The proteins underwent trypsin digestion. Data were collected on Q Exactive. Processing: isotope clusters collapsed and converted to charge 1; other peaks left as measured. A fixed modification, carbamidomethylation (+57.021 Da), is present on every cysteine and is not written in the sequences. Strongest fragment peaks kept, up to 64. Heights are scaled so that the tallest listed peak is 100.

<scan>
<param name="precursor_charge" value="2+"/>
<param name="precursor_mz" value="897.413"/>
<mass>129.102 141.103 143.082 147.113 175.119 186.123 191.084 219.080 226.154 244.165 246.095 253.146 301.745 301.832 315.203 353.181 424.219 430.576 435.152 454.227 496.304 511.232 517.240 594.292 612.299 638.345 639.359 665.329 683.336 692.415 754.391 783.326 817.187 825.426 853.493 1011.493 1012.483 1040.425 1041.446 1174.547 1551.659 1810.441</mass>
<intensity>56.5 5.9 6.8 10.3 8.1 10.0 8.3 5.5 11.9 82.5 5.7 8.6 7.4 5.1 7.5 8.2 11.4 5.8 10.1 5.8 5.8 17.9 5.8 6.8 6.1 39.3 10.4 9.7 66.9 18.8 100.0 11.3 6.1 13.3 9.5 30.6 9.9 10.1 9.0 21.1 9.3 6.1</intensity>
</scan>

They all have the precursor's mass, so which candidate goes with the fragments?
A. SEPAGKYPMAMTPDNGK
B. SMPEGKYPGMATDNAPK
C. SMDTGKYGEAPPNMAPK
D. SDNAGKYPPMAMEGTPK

(C)
Matched b and y ions stand at 1 for A, 4 for B, 11 for C and 2 for D.

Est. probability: 99%
Matched peaks:
m/z 754.391: y_7
m/z 244.165: y_2
m/z 129.102: y_1-H2O
m/z 1011.493: y_10
m/z 1174.547: y_11
m/z 511.232: internal PPNMA
m/z 825.426: y_8
m/z 226.154: y_2-H2O
m/z 783.326: b_7
m/z 147.113: y_1
m/z 435.152: b_4
m/z 1040.425: b_10
m/z 186.123: internal GK
m/z 191.084: a_2
m/z 315.203: y_3
m/z 219.080: b_2